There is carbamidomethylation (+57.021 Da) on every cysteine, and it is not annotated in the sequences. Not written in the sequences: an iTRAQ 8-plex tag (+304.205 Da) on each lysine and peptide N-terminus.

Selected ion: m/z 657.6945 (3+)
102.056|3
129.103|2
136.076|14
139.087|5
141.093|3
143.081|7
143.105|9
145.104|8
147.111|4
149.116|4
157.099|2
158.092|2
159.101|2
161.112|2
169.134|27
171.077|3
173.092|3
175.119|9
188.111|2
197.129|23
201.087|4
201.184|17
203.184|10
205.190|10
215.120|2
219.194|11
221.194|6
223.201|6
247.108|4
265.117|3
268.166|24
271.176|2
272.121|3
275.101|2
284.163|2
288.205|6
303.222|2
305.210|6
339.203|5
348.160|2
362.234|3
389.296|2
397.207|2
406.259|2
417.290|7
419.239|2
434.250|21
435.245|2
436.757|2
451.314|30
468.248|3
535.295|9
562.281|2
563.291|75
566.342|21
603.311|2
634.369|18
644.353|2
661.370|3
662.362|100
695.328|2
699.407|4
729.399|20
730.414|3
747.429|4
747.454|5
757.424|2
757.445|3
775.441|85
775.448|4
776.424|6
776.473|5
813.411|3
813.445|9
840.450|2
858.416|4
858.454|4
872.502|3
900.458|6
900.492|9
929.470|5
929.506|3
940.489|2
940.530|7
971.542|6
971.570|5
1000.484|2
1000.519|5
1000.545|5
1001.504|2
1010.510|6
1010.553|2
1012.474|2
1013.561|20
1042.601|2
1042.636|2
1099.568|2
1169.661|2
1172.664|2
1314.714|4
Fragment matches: 136.076 imm. Y | 143.081 int(AA) | 169.134 int(PV-CO) | 173.092 int(AE-CO) | 197.129 int(PV) | 201.087 int(AE) | 268.166 int(PVA) | 272.121 int(AAE) | 305.210 tag ion | 339.203 int(PVAA) | 406.259 a1 | 434.250 b1 | 451.314 y1 | 535.295 a2 | 563.291 b2 | 566.342 y2 | 634.369 a3 | 644.353 b3-H2O | 662.362 b3 | 729.399 y3 | 747.454 a4 | 757.445 b4-H2O | 775.448 b4 | 840.450 y4-H2O | 858.454 y4 | 872.502 b5 | 929.506 y5 | 971.570 b6 | 1000.519 y6 | 1042.601 b7 | 1099.568 y7
Sequence: EEVIPVAAEYDK
P(correct): 99%
Chemical formula: C75[13C]14H143N19[15N]2O28
Calculated mass: 1970.0822 Da
Error: -10.4 ppm
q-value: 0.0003
From protein: Medium-chain specific acyl-CoA dehydrogenase, mitochondrial (ALDH1A3, A0ABI7Y1A1)
Neutral mass: 1970.062 Da

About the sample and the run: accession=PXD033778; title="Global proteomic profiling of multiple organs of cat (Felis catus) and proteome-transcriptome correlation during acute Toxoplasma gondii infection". Organism(s): Felis catus. Sample conditions: time: 7 days post-infection. Peptides were generated by digestion with trypsin. The data come from TripleTOF 5600.